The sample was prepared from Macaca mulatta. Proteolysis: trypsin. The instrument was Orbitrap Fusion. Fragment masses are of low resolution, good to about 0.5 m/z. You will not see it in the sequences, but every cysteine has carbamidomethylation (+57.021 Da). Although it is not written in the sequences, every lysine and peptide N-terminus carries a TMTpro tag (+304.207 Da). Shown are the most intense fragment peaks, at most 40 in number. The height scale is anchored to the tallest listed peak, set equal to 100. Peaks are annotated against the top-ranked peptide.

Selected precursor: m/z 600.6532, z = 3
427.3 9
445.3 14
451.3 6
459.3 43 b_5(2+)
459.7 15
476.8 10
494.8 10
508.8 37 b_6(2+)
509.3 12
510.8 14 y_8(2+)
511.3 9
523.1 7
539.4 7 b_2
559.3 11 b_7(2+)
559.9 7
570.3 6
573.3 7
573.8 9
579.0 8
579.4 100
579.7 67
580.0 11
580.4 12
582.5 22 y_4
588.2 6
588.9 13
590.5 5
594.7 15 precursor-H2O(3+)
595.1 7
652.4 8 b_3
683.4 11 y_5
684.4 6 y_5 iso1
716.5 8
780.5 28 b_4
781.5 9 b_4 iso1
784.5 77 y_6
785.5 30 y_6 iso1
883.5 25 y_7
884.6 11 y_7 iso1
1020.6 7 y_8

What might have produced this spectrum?
M[+15.9949]SLQHVTTPYFR (99%)

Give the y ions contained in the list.
y4, y5, y6, y7 and y8.

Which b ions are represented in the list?
b2, b3, b4, b5, b6 and b7.

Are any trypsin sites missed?
No, none.